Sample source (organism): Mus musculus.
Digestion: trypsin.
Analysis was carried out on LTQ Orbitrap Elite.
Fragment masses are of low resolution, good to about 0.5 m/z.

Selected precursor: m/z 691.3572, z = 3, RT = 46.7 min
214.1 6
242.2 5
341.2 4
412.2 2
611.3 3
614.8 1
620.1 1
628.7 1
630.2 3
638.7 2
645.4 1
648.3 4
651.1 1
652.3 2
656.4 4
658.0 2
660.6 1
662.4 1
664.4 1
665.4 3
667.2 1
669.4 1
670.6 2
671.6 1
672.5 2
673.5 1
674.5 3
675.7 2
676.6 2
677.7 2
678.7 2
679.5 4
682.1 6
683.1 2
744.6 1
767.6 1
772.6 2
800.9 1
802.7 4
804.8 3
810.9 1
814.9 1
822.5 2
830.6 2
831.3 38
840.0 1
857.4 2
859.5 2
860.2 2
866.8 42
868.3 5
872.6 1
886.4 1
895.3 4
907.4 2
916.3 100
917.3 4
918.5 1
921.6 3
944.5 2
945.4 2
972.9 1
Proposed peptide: (cam)-AIVAGDQNVEYKGTVWHK, 80%
Precursor neutral mass: 2071.050 Da
Fragment annotation: 831.3 = y14²⁺ | 866.8 = y15²⁺ +A | 916.3 = y16²⁺ +V | 242.2 = b2 +(cam)-AI | 341.2 = b3 +V | 895.3 = b16²⁺ | 214.1 = a2